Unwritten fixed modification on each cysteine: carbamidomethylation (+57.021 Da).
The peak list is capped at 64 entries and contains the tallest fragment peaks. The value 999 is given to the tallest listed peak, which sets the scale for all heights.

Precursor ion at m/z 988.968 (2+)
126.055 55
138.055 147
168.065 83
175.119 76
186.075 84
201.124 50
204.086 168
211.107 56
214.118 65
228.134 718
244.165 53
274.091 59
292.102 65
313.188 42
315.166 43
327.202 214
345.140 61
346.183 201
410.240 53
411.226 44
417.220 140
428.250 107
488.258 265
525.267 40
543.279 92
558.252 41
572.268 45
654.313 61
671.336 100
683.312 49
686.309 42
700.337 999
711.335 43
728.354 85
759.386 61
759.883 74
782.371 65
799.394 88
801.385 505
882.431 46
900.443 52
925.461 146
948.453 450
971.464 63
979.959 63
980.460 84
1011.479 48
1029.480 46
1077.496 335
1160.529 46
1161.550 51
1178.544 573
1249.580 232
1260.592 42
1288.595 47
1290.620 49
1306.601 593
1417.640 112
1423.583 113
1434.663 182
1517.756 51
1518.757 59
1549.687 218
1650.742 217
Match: INVTDQGATEFTPDAAGNR
Probability correct: 99%
PTMs: none
Calculated monoisotopic mass: 1975.9235 Da
Cleavages seen: 15 of 18
Neutral mass: 1975.921 Da
Stretches of unproven order: I1-N2, P13-D14, G17-N18
Ions assigned:
- y(1), 175.12
- int VT, 201.12
- b(2)-17, 211.11
- int NV, 214.12
- b(2), 228.13
- int NVT, 315.17
- b(3), 327.20
- int TDQ, 345.14
- y(3), 346.18
- b(4)-18, 410.24
- b(4)-17, 411.23
- y(4), 417.22
- b(4), 428.25
- y(5), 488.26
- b(5)-18, 525.27
- b(5), 543.28
- b(6)-17, 654.31
- b(6), 671.34
- y(7)-17, 683.31
- y(7), 700.34
- b(7)-17, 711.34
- b(7), 728.35
- b(8)-17, 782.37
- b(8), 799.39
- y(8), 801.39
- b(9)-18, 882.43
- b(9), 900.44
- y(9), 948.45
- parent-18^2, 979.96
- parent-17^2, 980.46
- b(10)-18, 1011.48
- b(10), 1029.48
- y(10), 1077.50
- y(11)-18, 1160.53
- y(11), 1178.54
- y(12), 1249.58
- y(13)-18, 1288.60
- y(13), 1306.60
- y(14)-17, 1417.64
- y(14), 1434.66
- y(15), 1549.69
- y(16), 1650.74

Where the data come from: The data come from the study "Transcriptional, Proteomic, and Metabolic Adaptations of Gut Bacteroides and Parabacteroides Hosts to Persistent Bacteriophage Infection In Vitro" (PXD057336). Proteins were digested with trypsin. Spectra were acquired by HCD fragmentation; the instrument was Orbitrap Exploris 480.